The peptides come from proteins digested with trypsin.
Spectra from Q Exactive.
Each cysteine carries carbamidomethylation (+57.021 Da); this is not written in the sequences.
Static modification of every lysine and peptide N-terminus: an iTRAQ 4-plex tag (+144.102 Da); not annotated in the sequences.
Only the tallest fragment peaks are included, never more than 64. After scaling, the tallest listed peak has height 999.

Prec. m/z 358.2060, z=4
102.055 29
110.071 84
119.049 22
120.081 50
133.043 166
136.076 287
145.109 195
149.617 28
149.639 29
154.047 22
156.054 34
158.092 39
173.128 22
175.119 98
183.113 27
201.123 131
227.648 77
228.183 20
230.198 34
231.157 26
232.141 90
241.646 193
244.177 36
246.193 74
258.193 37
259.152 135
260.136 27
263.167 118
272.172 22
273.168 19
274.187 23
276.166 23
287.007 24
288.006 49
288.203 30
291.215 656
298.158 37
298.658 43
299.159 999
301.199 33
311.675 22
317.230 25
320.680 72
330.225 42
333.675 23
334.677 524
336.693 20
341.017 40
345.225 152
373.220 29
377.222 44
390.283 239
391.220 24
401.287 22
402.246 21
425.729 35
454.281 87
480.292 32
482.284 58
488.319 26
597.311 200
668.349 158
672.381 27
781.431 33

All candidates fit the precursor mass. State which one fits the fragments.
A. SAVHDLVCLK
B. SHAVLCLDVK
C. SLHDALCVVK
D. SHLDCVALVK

Chosen: C (SLHDALCVVK). Count the b and y ions that match: 3 for A, 3 for B, 12 for C and 7 for D.

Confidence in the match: 99%
Marked peaks: 110.071 (imm(H)), 133.043 (imm(C(cam))), 145.109 (intact tag), 232.141 (b1), 241.646 (b3²⁺), 274.187 (y1-NH3), 291.215 (y1), 299.159 (b4²⁺), 317.230 (a2), 334.677 (b5²⁺), 345.225 (b2), 373.220 (y5-NH3²⁺), 390.283 (y2), 391.220 (b6²⁺), 482.284 (b3), 597.311 (b4), 668.349 (b5), 781.431 (b6)